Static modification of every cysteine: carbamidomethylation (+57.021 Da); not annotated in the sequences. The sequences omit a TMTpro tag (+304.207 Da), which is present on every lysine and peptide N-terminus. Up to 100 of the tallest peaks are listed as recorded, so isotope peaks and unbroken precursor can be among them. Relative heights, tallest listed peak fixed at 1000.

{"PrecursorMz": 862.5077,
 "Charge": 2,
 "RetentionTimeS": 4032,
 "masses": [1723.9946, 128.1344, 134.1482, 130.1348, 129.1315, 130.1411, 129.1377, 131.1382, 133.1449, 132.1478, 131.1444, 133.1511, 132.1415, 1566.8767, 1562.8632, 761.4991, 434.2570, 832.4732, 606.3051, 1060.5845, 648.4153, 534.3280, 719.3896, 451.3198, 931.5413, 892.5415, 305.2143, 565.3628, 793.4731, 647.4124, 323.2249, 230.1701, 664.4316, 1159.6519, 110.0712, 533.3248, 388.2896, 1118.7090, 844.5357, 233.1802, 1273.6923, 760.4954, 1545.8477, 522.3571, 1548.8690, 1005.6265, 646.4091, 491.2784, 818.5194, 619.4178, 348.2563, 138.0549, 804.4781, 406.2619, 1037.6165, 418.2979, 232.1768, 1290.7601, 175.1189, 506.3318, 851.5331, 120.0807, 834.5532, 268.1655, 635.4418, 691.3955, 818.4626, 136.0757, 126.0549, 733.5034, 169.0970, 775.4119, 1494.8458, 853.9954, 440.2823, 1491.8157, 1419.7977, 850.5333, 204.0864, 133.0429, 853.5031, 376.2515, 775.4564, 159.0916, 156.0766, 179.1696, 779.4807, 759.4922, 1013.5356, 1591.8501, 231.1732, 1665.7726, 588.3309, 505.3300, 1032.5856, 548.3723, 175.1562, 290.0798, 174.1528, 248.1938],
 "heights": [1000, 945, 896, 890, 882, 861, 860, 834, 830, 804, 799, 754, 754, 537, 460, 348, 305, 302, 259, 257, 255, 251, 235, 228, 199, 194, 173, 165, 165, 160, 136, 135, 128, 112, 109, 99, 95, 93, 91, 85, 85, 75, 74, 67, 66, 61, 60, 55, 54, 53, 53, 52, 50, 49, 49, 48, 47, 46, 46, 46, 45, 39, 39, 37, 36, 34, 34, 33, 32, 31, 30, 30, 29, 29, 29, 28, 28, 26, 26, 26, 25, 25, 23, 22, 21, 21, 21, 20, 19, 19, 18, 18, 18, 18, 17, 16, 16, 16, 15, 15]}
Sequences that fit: {"EGDLIVEVNK": 0.99}
Modified residues: only the fixed ones; Molecular formula: C64[13C]14H132N14[15N]4O24; Theoretical neutral mass: 1723.0013 Da; Mass error: -0.3 ppm; Observed mass: 1723.001 Da; Residues whose order the peaks leave open: none
Fragment assignments: 128.1344 = reporter ion, 129.1315 = reporter ion, 129.1377 = reporter ion, 130.1348 = reporter ion, 130.1411 = reporter ion, 131.1382 = reporter ion, 131.1444 = reporter ion, 132.1415 = reporter ion, 132.1478 = reporter ion, 133.1449 = reporter ion, 133.1511 = reporter ion, 134.1482 = reporter ion, 305.2143 = cleaved tag, 406.2619 = a1, 434.2570 = b1, 451.3198 = y1, 491.2784 = b2, 565.3628 = y2, 606.3051 = b3, 664.4316 = y3, 691.3955 = a4, 719.3896 = b4, 775.4564 = y4-H2O, 793.4731 = y4, 804.4781 = a5, 832.4732 = b5, 853.5031 = precursor-H2O 2+, 853.9954 = precursor-NH3 2+, 892.5415 = y5, 931.5413 = b6, 1005.6265 = y6, 1032.5856 = a7, 1060.5845 = b7, 1118.7090 = y7, 1159.6519 = b8, 1273.6923 = b9, 1290.7601 = y9

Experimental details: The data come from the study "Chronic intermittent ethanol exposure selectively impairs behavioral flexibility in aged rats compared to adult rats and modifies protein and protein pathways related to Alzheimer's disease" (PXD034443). The sample originates from Rattus norvegicus. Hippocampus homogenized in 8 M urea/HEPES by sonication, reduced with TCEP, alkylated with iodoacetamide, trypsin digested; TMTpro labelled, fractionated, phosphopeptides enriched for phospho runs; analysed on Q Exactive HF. Sample conditions: material: hippocampus; time: aged (70 weeks old at start); tmt mix: ethanol gavage and water gavage rats; fraction: 19. Proteins were subjected to digestion with trypsin. Instrument | Q Exactive HF.